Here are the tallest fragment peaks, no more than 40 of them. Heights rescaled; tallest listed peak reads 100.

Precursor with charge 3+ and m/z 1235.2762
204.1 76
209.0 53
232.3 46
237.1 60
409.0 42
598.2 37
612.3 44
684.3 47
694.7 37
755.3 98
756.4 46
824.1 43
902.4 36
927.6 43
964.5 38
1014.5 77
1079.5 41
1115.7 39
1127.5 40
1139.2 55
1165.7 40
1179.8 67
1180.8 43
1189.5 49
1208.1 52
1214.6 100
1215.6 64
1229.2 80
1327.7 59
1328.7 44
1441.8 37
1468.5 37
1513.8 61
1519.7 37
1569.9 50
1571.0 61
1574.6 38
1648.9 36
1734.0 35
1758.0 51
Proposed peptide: unassigned
Neutral mass: 3702.807 Da

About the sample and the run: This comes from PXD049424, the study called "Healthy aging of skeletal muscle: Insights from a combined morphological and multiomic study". The sample was taken from Homo sapiens. The sample: material: skeletal muscle biopsy; clinical group: healthy (no neuromuscular disorder); extract: whole tissue protein lysate, tryptic digest. The digestion used trypsin. The mass spectrometer used was Orbitrap Fusion Lumos, with HCD as the fragmentation method. Fragment tolerance: 0.5 m/z.